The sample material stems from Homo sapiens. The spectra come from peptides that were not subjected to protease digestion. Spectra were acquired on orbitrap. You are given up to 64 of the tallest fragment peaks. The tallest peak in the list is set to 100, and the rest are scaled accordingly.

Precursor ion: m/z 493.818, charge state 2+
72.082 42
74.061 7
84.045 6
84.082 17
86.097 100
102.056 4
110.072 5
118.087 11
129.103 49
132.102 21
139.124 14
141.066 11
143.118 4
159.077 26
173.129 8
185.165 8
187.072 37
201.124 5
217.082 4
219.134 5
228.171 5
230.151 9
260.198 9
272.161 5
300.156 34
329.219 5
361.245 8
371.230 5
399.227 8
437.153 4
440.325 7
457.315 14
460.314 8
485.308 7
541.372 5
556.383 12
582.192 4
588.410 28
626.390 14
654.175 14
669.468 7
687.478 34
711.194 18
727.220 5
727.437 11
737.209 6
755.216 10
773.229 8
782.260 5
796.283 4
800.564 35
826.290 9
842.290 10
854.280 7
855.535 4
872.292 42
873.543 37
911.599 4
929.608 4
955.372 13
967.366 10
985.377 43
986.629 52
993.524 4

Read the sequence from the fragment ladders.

In neutral form, the 2+ precursor at m/z 493.818 has a mass of 985.621 Da.

We read the y series from the C-terminus, starting from water plus a proton (19.018):
y1 132.102: +113.084 = L/I
y2 260.198: +128.096 = K
y3 361.245: +101.047 = T
y4 460.314: +99.069 = V
y5 588.410: +128.096 = K
y6 687.478: +99.068 = V
y7 800.564: +113.086 = L/I
y8 929.608: +129.044 = E
What is left from the last y ion to MH+: 57.02 = G

The b-ion series, read from the N-terminus, with a start of 1.007 (one proton):
b 187.072: +186.065 = a gap (could be W, or A + D, or E + G, in either order)
b 300.156: +113.084 = L/I
b 399.227: +99.071 = V
b 626.390: +227.163 = a gap (could be K + V, in either order)
b 727.437: +101.047 = T
b 855.535: +128.098 = K
From the last b ion to the whole peptide (MH+, less water): 113.08 = L/I

Match: GELVKVTKI, calculated mass 985.617 Da. The ladders do not distinguish L from I.

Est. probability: 0.99
Assigned peaks: {"86.097": "imm(L/I)", "986.629": "p", "72.082": "imm(V)", "187.072": "b2", "800.564": "y7", "300.156": "b3", "687.478": "y6", "588.410": "y5", "159.077": "a2", "132.102": "y1", "84.082": "imm(K-NH3)", "457.315": "internal KVTK", "626.390": "b6", "727.437": "b7", "260.198": "y2", "230.151": "internal TK", "361.245": "y3", "460.314": "y4", "173.129": "internal VT-CO", "399.227": "b4", "669.468": "y6-H2O", "74.061": "imm(T)", "440.325": "internal LVKV", "485.308": "p-NH3++", "84.045": "imm(E-H2O)", "201.124": "internal VT", "329.219": "internal KVT", "371.230": "a4", "228.171": "internal VK", "272.161": "a3", "911.599": "y8-H2O", "102.056": "imm(E)", "929.608": "y8", "855.535": "b8"}